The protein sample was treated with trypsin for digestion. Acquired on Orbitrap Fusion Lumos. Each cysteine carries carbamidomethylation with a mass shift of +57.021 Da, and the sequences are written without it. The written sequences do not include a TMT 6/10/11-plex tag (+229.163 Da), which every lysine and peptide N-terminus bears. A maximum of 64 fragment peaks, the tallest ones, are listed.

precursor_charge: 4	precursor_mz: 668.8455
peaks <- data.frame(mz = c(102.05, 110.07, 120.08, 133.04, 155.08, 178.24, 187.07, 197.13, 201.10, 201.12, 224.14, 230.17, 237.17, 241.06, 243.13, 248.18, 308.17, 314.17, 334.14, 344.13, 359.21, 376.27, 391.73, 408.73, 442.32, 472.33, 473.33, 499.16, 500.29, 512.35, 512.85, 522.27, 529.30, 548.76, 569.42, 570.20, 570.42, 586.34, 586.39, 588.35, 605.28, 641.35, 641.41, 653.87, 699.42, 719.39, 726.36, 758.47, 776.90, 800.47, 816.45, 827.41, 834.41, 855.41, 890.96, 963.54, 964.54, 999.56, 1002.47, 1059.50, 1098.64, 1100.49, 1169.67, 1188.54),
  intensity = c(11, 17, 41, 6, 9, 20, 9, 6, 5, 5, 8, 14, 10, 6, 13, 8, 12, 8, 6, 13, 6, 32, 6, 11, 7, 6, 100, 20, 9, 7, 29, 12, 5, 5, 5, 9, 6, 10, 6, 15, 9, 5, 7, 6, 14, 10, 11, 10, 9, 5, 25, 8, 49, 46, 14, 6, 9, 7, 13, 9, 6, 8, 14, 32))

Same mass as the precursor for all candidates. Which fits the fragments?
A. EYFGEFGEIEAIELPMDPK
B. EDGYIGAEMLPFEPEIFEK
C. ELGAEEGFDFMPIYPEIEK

A. Ion matches (b and y): 14 for A, 2 for B and 2 for C.

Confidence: 99%
Labelled peaks: 376.27 is y1 | 473.33 is y2 | 237.17 is y2^2+ | 588.35 is y3 | 719.39 is y4 | 816.45 is y5 | 408.73 is y5^2+ | 359.21 is b1 | 522.27 is b2 | 726.36 is b4 | 855.41 is b5 | 1002.47 is b6 | 1059.50 is b7 | 1188.54 is b8 | 641.35 is a3 | 827.41 is a5 | 187.07 is int(GE) | 243.13 is int(EI) | 314.17 is int(IEA) | 334.14 is int(FGE) | 344.13 is int(PMD) | 102.05 is immonium E | 120.08 is immonium F | 230.17 is intact tag